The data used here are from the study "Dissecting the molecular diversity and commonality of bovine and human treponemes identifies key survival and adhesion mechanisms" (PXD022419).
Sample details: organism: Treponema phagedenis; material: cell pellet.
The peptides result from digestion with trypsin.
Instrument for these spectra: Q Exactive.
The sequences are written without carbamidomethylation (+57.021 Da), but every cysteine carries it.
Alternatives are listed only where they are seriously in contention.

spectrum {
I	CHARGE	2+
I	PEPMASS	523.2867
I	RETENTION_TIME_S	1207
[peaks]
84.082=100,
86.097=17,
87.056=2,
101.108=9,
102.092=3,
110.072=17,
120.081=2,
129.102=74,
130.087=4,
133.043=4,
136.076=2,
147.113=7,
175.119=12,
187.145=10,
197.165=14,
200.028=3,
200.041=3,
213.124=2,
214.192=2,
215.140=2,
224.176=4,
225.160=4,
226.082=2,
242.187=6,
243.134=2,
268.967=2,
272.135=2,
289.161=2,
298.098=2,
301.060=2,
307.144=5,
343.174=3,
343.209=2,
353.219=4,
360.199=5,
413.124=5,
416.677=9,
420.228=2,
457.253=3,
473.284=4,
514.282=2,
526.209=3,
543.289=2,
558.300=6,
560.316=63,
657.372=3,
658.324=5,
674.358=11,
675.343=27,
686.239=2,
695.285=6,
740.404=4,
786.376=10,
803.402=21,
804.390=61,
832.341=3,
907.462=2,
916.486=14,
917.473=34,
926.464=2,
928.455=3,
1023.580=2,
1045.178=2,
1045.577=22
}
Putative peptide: KLEN(+0.98)SLANR (99%)
PTMs: deamidation on N4
Calculated mass: 1044.5564 Da
Intensity explained: 57%
Bonds covered: 8 of 8
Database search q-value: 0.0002
Source protein: Uncharacterized protein (FUT82_07795, A0A0B7GPS7)
Measured neutral mass: 1044.559 Da
Fragment assignments: 84.082 = Imm-K-NH3; 86.097 = Imm-L/I; 87.056 = Imm-N; 101.108 = a1; 175.119 = y1; 214.192 = a2; 215.140 = int LE-CO; 224.176 = b2-H2O; 225.160 = b2-NH3; 242.187 = b2; 243.134 = int LE; 272.135 = y2-NH3; 289.161 = y2; 343.174 = y3-NH3; 353.219 = b3-H2O; 360.199 = y3; 473.284 = y4; 514.282 = parent-H2O^2; 543.289 = y5-NH3; 560.316 = y5; 675.343 = y6; 786.376 = y7-H2O; 804.390 = y7; 917.473 = y8